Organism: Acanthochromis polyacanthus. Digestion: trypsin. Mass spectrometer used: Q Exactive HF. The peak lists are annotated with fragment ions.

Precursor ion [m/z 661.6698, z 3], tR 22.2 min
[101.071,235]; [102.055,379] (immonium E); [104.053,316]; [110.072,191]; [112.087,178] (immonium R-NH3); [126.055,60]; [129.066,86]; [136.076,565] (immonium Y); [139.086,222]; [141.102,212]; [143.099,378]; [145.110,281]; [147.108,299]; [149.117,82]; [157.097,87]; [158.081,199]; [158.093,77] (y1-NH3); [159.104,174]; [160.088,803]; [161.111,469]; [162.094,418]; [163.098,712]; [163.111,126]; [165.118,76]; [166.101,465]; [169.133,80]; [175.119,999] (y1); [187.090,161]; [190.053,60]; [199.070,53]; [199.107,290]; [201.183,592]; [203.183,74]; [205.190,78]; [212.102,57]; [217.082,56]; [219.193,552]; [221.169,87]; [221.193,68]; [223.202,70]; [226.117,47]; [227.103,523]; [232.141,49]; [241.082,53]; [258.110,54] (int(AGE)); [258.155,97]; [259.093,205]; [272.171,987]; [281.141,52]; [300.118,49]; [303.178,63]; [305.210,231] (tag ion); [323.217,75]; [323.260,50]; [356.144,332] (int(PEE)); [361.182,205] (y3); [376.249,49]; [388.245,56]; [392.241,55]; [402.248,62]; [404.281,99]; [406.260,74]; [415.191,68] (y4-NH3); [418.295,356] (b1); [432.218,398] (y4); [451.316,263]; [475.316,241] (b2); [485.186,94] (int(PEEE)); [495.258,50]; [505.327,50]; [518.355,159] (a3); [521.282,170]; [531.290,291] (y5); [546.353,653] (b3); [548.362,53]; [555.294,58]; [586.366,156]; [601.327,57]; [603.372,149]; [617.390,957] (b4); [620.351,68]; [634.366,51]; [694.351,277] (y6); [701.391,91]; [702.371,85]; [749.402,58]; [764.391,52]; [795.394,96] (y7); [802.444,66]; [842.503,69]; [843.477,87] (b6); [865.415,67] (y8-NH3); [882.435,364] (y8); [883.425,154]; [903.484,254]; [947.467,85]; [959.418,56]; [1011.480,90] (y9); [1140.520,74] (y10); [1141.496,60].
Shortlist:
1) [iTRAQ8plex]-LGAAPEEESTYVAGER: confident
Elemental formula: C78[13C]7H135N22[15N]O31; Theoretical neutral mass: 1981.9900 Da; Share of listed intensity explained: 36%; Bonds covered: 13 of 15; Observed mass: 1981.988 Da